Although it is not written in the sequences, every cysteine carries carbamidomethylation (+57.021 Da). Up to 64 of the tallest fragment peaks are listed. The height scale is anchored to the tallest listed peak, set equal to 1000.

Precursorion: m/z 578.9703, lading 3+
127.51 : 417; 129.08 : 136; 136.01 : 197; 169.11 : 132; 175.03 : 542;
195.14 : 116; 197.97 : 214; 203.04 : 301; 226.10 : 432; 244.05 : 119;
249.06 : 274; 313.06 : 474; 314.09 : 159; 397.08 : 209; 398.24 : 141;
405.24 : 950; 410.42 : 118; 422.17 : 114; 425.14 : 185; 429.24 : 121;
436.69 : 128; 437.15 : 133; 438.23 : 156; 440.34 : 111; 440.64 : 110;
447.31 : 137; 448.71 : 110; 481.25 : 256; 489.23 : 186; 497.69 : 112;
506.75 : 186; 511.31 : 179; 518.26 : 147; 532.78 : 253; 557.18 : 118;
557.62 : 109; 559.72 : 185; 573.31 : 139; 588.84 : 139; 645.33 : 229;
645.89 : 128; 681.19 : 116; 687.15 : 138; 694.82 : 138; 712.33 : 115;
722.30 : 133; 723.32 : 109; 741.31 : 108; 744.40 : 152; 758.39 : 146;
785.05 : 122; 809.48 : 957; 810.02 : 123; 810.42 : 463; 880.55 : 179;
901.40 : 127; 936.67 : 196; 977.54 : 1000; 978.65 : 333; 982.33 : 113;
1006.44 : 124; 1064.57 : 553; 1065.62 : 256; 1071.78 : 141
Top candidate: AMENPQSPAPAIRPQK (confidence 0.90)
Chemical formula: C74H123N23O23S | Mass error: +0.5 ppm | Intensity explained: 43% | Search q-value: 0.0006 | Measured neutral mass: 1733.889 Da | Residues whose order the peaks leave open: A1-M2, E3-N4, P5-Q6, A11-K16
Peak annotations: y6 at 712.33, y7 at 809.48, y7^2+ at 405.24, y8 at 880.55, y8^2+ at 440.64, y9 at 977.54, y9^2+ at 489.23, y10 at 1064.57, y10^2+ at 532.78, y12^2+ at 645.33, b2 at 203.04, y1-H2O at 129.08, y4-NH3 at 511.31, a2 at 175.03, y9 iso1 at 978.65, y10 iso1 at 1065.62

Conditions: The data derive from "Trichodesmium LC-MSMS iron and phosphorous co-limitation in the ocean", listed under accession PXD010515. The sample was taken from Trichodesmium erythraeum IMS101. Sample conditions: strain: IMS101. Enzymatic digestion was performed using trypsin. Acquisition instrument: Orbitrap Fusion. Fragment masses are of low resolution, good to about 0.5 m/z.